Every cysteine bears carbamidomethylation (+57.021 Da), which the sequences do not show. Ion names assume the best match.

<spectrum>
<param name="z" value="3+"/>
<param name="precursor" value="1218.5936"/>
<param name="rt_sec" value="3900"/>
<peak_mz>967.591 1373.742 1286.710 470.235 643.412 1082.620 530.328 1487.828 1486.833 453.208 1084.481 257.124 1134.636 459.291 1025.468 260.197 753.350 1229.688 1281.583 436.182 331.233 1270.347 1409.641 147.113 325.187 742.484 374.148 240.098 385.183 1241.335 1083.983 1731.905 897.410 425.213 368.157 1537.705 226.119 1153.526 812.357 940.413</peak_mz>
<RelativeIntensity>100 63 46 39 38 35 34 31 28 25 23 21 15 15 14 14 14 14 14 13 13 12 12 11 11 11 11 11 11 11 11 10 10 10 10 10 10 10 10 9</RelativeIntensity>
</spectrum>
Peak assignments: 967.59 = y9; 1373.74 = y13; 1286.71 = y12; 470.24 = b5; 643.41 = y6; 1082.62 = y10; 530.33 = y5; 1487.83 = y14 iso1; 1486.83 = y14; 453.21 = b5-NH3; 257.12 = internal QQ; 459.29 = y4; 1025.47 = b11; 260.20 = y2; 753.35 = b8; 1229.69 = y11; 1281.58 = b13; 331.23 = y3; 1409.64 = b14; 147.11 = y1; 325.19 = internal PQV; 742.48 = y7; 374.15 = internal QNM; 385.18 = internal QQQ; 1731.91 = y16; 897.41 = b10; 1537.71 = b15; 226.12 = internal PQ; 1153.53 = b12
Best hit: LAGNNPQ[Deamidated]GGSQQQQQQQQNMLSGFDPQVLAQALK picked at isotope +1 50%; or LAGNNPQ[Deamidated]GGSQQQQQQ[Deamidated]QQNMLSGFDPQVLAQALK 10%; or LAGNNPQ[Deamidated]GGSQQQQQQQ[Deamidated]QNMLSGFDPQVLAQALK 10%; or LAGNNPQ[Deamidated]GGSQQQQQQQQ[Deamidated]NMLSGFDPQVLAQALK 10%; or something else 20%

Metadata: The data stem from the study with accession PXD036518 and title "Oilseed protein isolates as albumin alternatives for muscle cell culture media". Conditions of this sample: organism: Brassica napus; material: rapeseed protein isolate; extract: alkaline extraction, acid precipitation, soluble at pH 7.2, ultrafiltration 3 kDa. The proteins underwent trypsin digestion. Acquisition: HCD on Orbitrap Exploris 480.